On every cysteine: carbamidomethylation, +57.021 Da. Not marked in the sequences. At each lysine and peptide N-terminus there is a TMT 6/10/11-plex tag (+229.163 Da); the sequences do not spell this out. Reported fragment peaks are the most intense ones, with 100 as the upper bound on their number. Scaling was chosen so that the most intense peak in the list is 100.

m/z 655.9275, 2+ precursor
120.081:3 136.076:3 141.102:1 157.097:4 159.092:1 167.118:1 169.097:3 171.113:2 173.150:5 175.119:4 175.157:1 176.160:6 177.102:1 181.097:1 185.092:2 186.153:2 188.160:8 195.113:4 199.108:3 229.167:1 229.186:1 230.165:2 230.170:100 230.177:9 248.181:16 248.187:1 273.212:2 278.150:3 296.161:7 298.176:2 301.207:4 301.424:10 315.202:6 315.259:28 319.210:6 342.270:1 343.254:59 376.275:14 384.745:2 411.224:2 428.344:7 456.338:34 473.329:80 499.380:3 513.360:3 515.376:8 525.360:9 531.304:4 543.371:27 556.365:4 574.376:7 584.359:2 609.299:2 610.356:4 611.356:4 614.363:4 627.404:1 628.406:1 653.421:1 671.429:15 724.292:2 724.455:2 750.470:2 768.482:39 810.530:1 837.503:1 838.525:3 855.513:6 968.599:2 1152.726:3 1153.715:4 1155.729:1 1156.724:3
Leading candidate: LLSPPTPK (99%)
Theoretical neutral mass: 1309.8375 Da
Mass error: +2.2 ppm
Matched intensity: 77%
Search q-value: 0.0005
Organism: Mus musculus
Neutral mass: 1309.840 Da
Order not shown by the fragments: none
Fragment assignments:
y1 376.275
y2 473.329
y3 574.376
y4 671.429
y5 768.482
y5^2 384.745
y6 855.513
y7 968.599
b1 343.254
b2 456.338
b3 543.371
b6 838.525
y3-H2O 556.365
y4-H2O 653.421
y5-H2O 750.470
y6-H2O 837.503
b3-H2O 525.360
a1 315.259
a2 428.344
a3 515.376
a6 810.530
internal SP-CO 157.097
internal PP-CO 167.118
internal PT-CO 171.113
internal PT-H2O 181.097
internal SP 185.092
internal PP 195.113
internal PT 199.108
internal PPT-H2O 278.150
internal PPT 296.161
internal LSP 298.176
whole tag 230.170

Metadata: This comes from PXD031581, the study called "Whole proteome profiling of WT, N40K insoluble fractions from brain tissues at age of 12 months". Sample species: Mus musculus. Recorded for this sample: run type: fraction series; material: hippocampus; time: 12 months of age; extract: RIPA-insoluble fraction (8 M urea, 2% SDS); tmt mix: wild type and N40K transgenic; fraction: 32. Proteins were cut into peptides with trypsin. Fragment spectra were generated by HCD and measured on Q Exactive HF.